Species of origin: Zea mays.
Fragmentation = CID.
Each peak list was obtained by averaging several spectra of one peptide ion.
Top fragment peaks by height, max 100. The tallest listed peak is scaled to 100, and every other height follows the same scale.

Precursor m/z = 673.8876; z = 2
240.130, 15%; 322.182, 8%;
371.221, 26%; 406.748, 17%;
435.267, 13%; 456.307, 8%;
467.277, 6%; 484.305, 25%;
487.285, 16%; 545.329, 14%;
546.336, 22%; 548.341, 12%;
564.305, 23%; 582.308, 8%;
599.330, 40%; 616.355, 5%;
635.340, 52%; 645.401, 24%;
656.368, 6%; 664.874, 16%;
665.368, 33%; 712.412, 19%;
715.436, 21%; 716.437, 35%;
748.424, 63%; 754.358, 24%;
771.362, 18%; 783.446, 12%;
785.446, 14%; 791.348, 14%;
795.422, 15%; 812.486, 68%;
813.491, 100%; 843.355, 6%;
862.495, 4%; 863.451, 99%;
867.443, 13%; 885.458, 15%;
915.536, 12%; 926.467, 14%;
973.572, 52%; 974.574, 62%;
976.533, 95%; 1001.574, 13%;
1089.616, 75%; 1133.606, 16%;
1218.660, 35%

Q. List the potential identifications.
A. KEILDIAEIFR
Confidence: high

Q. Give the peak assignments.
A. 322.182 = y_2+ | 435.267 = y_3+ | 564.305 = y_4+ | 635.340 = y_5+ | 748.424 = y_6+ | 863.451 = y_7+ | 976.533 = y_8+ | 1089.616 = y_9+ | 1218.660 = y_10+ | 371.221 = b_3+ | 484.305 = b_4+ | 599.330 = b_5+ | 712.412 = b_6+ | 783.446 = b_7+ | 240.130 = b_2-H2O+ | 467.277 = b_4-NH3+ | 582.308 = b_5-NH3+ | 456.307 = a_4+ | 664.874 = p-H2O++ | 665.368 = p-NH3++

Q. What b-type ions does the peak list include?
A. b3, b4, b5, b6 and b7.

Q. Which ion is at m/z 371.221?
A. The ion b_3+ gives the peak at m/z 371.221; it corresponds to the first 3 residues (KEI), charge 1+.